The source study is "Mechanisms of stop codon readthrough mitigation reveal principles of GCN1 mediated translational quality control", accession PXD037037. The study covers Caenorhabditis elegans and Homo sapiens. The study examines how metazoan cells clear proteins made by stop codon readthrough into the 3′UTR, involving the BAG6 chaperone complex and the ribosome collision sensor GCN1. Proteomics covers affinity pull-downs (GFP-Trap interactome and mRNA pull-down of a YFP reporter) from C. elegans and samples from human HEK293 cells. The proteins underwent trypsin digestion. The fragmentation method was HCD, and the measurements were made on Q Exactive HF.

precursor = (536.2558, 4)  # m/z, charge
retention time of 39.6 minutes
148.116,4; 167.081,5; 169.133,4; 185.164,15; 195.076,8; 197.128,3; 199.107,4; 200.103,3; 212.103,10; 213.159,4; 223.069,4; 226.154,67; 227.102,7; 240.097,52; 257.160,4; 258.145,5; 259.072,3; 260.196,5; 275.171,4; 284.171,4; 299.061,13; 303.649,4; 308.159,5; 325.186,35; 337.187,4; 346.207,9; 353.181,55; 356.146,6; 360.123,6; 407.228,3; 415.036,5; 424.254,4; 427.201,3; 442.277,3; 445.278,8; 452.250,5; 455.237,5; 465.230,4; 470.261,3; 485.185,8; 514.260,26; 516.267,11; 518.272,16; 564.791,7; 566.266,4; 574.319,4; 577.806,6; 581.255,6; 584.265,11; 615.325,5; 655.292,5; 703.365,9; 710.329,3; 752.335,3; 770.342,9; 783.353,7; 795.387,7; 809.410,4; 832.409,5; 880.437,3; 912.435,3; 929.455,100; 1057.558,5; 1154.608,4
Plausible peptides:
* RLEDFRVDPPM[Oxidation]GEEGNHK (90%)
Formula: C90H140N28O31S | Precursor error: -0.9 ppm | Protein: La-related protein 1 (LARP1, Q6PKG0)
Identified fragments:
284.171	y2
455.237	y4
770.342	y7
514.260	b4
516.267	b8^2+
564.791	b9^2+
566.266	y5-H2O
752.335	y7-H2O